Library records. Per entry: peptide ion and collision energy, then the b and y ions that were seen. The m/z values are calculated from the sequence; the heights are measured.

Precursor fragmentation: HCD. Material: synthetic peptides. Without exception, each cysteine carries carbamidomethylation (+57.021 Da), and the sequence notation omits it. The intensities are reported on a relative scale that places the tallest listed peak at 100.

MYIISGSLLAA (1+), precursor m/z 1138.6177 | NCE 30
408.1952 = 100 = b3
295.1111 = 83 = b2
752.3647 = 36 = b7
521.2792 = 25 = b4
865.4488 = 16 = b8
608.3112 = 11 = b5
665.3327 = 10 = b6

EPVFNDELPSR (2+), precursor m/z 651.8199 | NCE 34
359.2037 = 100 = y3
830.4003 = 83 = y7
977.4687 = 75 = y8
716.3574 = 54 = y6
601.3304 = 53 = y5
472.2878 = 48 = y4
1076.5371 = 24 = y9
175.1190 = 23 = y1
227.1026 = 10 = b2
262.1510 = 7 = y2
587.2986 = 5 = y10^2+
326.1711 = 3 = b3
489.2380 = 2 = y8^2+
1173.5898 = 1 = y10

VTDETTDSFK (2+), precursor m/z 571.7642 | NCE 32
942.4051 = 100 = y8
1043.4528 = 55 = y9
201.1234 = 31 = b2
698.3356 = 28 = y6
827.3781 = 26 = y7
381.2133 = 20 = y3
597.2878 = 20 = y5
147.1128 = 14 = y1
294.1812 = 9 = y2
496.2402 = 9 = y4
316.1503 = 3 = b3
522.2300 = 2 = y9^2+